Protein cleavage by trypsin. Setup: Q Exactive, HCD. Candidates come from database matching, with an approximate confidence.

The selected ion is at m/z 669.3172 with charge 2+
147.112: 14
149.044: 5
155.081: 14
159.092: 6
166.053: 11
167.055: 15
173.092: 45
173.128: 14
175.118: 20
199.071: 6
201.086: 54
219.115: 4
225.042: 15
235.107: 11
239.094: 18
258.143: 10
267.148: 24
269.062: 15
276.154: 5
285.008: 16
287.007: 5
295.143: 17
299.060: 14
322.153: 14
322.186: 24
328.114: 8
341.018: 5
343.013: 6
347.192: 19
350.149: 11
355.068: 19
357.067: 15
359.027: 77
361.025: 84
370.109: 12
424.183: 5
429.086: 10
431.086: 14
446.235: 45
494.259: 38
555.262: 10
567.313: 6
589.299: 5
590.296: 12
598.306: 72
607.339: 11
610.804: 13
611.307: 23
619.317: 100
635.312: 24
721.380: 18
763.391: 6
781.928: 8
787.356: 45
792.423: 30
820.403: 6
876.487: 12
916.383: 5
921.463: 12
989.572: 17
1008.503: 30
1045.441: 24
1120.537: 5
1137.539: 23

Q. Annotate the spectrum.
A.
* 147.112 = y1
* 173.092 = a2
* 201.086 = b2
* 258.143 = y2-H2O
* 276.154 = y2
* 347.192 = y3
* 446.235 = int(ANIF)
* 494.259 = y4
* 607.339 = y5
* 721.380 = y6
* 792.423 = y7
* 921.463 = y8
* 1008.503 = y9
* 1045.441 = b10-NH3
* 1137.539 = y10

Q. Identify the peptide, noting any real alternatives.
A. AEESEANIFAEK
Certainty: 99%

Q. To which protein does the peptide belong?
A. Zinc finger protein 638 (Zfp638, A0ABK0LYF2), residues 1420 to 1431; number of other genes with the same peptide: 1.

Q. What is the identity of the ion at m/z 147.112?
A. m/z 147.112 corresponds to y1, i.e. the last residue (K), charge 1+.